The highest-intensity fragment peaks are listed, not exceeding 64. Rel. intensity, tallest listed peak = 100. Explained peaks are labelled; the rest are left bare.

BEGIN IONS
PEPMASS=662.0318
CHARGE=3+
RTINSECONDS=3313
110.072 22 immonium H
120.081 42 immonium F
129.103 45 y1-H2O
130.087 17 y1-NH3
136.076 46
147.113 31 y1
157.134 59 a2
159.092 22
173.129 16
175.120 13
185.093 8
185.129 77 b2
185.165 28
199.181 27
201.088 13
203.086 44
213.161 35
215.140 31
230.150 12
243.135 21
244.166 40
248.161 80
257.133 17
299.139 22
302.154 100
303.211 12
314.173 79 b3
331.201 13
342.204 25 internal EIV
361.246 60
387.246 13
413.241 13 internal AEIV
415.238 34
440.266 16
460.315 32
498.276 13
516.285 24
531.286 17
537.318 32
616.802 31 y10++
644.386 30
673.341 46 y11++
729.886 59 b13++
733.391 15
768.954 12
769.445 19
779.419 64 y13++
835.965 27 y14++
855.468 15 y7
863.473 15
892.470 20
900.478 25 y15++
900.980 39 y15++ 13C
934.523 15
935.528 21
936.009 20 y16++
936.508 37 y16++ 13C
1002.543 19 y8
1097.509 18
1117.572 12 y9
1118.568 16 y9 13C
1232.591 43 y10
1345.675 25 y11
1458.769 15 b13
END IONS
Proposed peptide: LAEIVLIDDFSNKEHLK
ID confidence: 99%
Modified residues: none
Mass error: +3.0 ppm
Intensity explained: 47%
Cleavages seen: 11 of 16
From protein: N-acetylgalactosaminyltransferase 7 (GALNT7, Q86SF2)
Position in protein: 239-255
Species: Homo sapiens
Residues whose order the peaks leave open: V5-L6, S11-K13, E14-L16

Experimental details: The sample material stems from Homo sapiens. Fragmentation used: HCD.